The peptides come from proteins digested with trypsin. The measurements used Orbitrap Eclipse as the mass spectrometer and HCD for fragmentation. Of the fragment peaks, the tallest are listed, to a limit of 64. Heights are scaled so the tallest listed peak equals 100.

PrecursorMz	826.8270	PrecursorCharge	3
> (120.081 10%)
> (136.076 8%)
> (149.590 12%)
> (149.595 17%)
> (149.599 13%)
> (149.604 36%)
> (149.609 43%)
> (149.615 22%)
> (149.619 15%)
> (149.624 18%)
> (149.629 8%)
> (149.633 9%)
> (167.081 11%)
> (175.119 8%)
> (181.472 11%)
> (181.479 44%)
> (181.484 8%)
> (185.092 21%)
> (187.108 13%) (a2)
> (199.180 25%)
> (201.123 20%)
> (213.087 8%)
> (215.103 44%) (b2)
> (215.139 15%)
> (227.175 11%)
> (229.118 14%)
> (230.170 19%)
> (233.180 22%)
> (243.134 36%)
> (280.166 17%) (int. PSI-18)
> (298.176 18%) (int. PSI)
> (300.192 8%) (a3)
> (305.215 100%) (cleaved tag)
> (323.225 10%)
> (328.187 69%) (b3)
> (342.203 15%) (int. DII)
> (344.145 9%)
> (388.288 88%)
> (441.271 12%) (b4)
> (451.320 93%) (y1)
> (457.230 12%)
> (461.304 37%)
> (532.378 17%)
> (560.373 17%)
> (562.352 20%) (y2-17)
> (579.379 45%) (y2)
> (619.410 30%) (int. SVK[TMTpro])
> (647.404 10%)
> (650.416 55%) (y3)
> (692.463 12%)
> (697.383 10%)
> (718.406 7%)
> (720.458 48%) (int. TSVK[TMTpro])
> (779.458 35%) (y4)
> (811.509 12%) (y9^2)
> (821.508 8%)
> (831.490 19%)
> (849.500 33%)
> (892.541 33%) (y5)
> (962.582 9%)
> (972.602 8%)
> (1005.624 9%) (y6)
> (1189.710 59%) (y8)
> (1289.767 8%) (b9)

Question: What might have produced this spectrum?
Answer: VDIIETSVK[TMTpro]PSILEAQK[TMTpro], secure, 99%